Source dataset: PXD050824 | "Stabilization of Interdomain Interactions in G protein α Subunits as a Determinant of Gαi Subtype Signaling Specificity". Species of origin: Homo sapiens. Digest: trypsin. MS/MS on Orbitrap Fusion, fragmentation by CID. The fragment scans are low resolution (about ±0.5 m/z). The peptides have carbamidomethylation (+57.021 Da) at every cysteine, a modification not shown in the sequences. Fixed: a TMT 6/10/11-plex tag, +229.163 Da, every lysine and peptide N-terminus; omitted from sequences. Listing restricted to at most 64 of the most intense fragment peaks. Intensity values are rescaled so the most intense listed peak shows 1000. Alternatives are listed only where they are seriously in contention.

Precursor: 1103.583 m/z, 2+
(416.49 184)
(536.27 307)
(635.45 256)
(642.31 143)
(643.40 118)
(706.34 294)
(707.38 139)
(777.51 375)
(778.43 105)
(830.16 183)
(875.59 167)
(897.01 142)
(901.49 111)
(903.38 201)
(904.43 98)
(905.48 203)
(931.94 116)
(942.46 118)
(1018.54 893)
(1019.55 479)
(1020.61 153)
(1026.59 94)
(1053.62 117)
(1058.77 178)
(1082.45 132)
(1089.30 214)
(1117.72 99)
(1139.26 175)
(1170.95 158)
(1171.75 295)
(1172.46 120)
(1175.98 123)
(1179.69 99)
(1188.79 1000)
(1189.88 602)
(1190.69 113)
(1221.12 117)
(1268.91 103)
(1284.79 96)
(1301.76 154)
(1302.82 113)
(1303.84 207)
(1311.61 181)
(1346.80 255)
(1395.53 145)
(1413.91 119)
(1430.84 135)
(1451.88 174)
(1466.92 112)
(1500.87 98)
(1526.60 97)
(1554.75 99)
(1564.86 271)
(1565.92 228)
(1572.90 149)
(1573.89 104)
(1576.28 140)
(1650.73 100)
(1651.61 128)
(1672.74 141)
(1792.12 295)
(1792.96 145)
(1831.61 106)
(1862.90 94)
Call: DAPEGGFDAVLQAAVCK (confidence 0.99)
Theoretical neutral mass: 2205.1505 Da; Explained intensity: 53%; Backbone bonds with an ion: 10 of 16; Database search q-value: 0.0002; Precursor neutral mass: 2205.151 Da
Peak assignments: 536.27 = y2 | 635.45 = y3 | 706.34 = y4 | 777.51 = y5 | 905.48 = y6 | 1117.72 = y8 | 1188.79 = y9 | 1303.84 = y10 | 1564.86 = y13 | 416.49 = b2 | 642.31 = b4 | 903.38 = b7 | 1301.76 = b11 | 1500.87 = b13 | 1171.75 = y9-NH3 | 1554.75 = b14-NH3 | 875.59 = a7 | 1018.54 = y7 or b8 | 707.38 = y4 M+1 | 778.43 = y5 M+1 | 904.43 = b7 M+1 | 1189.88 = y9 M+1 | 1302.82 = b11 M+1 | 1565.92 = y13 M+1